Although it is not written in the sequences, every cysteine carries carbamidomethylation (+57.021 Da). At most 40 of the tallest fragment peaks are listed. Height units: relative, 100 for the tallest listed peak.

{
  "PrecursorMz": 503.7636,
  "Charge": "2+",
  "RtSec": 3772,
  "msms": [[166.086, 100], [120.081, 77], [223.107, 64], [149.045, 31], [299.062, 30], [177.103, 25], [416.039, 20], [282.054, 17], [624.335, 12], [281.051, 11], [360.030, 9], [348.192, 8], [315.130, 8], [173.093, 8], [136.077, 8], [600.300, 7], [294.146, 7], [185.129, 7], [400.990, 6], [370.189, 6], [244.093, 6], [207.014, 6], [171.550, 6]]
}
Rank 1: LADQLTAAGF, highly likely
Chemical formula: C45H71N11O15
Theoretical neutral mass: 1005.5131 Da
Error: -0.5 ppm
Intensity explained: 60%
Cleavages seen: 4 of 9
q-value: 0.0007
Protein: Profilin (AO090012000870, Q2UBT7)
Protein positions: 115-124
Taxon: Aspergillus oryzae
Ion assignments: 120.081 = Imm-F; 166.086 = y1; 173.093 = int TA; 185.129 = b2; 223.107 = y2; 244.093 = int DQ; 294.146 = y3; 315.130 = int ADQ; 624.335 = b6-H2O

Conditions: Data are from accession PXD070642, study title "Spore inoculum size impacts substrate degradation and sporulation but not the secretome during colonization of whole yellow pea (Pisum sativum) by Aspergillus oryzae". The study's record names Lathyrus oleraceus and Aspergillus oryzae RIB40. Digestion: trypsin. The mass spectrometer used for acquisition was Orbitrap Exploris 480.